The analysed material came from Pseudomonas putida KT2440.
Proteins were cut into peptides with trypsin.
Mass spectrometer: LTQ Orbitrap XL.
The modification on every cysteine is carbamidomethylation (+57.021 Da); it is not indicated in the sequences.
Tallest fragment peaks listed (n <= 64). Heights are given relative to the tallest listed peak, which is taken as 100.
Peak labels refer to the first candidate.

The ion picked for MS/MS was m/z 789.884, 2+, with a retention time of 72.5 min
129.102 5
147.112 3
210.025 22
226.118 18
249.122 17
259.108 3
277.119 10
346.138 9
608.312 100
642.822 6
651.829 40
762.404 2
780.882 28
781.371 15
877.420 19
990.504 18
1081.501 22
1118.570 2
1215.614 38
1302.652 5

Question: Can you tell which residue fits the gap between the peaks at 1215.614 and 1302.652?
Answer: Taking the difference yields 87.038, in agreement with serine (S), residue mass 87.032.

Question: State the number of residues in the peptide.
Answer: 13 residues in total.

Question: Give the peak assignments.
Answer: y1 = 147.11; y6 = 762.40; y7 = 877.42; y8 = 990.50; y9 = 1118.57; y10 = 1215.61; y10^2 = 608.31; y11 = 1302.65; y11^2 = 651.83; b2 = 277.12; y1-H2O = 129.10; y11-H2O^2 = 642.82; b2-H2O = 259.11; b3-H2O = 346.14; a2 = 249.12; p-H2O^2 = 780.88; p-NH3^2 = 781.37; int(PQ) = 226.12

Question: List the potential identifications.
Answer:
1. EFSPQLDETQKEK 99%

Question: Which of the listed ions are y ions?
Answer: y1, y6, y7, y8, y9, y10 and y11.

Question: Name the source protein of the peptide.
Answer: Glycerol kinase (glpK, Q88NX8), residues 467 to 479.

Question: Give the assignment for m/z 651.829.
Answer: The peak at m/z 651.829 belongs to y11^2, i.e. the last 11 residues (SPQLDETQKEK), charge 2+.

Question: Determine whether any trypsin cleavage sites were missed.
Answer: Cleavage was missed after K11, for a total of 1.